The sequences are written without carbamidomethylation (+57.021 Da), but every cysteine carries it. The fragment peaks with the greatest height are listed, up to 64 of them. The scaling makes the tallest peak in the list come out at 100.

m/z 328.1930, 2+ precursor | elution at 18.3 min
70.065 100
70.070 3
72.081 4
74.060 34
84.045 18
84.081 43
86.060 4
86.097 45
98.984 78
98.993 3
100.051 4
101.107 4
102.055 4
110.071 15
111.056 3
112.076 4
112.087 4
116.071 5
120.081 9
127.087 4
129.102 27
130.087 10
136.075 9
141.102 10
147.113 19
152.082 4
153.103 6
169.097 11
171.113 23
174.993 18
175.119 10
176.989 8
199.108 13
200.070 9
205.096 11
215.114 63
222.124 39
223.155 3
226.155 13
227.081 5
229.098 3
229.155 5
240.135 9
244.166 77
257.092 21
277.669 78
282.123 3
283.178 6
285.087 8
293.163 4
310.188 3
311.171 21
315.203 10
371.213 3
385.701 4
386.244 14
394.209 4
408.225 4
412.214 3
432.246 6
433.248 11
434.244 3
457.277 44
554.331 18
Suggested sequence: TPAAAPK
Estimated confidence: 0.99
Modifications: none
Mass error: +2.1 ppm
Cleavages seen: 6 of 6
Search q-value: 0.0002
Protein: Ribosomal protein L23A (RpL23A, Q5UAR5)
Residues: 27-33
Species: Bombyx mori
Precursor neutral mass: 654.371 Da
Fragment matches:
70.065 100 imm(P)
70.070 3 n/a
72.081 4 n/a
74.060 34 a1
84.045 18 n/a
84.081 43 imm(K-NH3)
86.060 4 n/a
86.097 45 n/a
98.984 78 n/a
98.993 3 n/a
100.051 4 n/a
101.107 4 imm(K)
102.055 4 n/a
110.071 15 n/a
111.056 3 n/a
112.076 4 n/a
112.087 4 n/a
116.071 5 n/a
120.081 9 n/a
127.087 4 n/a
129.102 27 y1-H2O
130.087 10 y1-NH3
136.075 9 n/a
141.102 10 int. PA-CO
147.113 19 y1
152.082 4 n/a
153.103 6 n/a
169.097 11 int. PA
171.113 23 a2
174.993 18 n/a
175.119 10 n/a
176.989 8 n/a
199.108 13 b2
200.070 9 n/a
205.096 11 n/a
215.114 63 n/a
222.124 39 n/a
223.155 3 n/a
226.155 13 y2-H2O
227.081 5 n/a
229.098 3 n/a
229.155 5 n/a
240.135 9 int. PAA
244.166 77 y2
257.092 21 n/a
277.669 78 y6++
282.123 3 n/a
283.178 6 n/a
285.087 8 n/a
293.163 4 n/a
310.188 3 n/a
311.171 21 int. PAAA
315.203 10 y3
371.213 3 n/a
385.701 4 n/a
386.244 14 y4
394.209 4 b5-H2O
408.225 4 int. PAAAP
412.214 3 n/a
432.246 6 n/a
433.248 11 n/a
434.244 3 n/a
457.277 44 y5
554.331 18 y6

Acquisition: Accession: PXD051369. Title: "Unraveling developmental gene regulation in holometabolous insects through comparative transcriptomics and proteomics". The origin of the sample is Bombyx mori. Experimental condition: material: whole animal; time: egg, freshly laid (white); stage: egg. Proteolysis: trypsin. Instrument and fragmentation method: Orbitrap Exploris 480, HCD.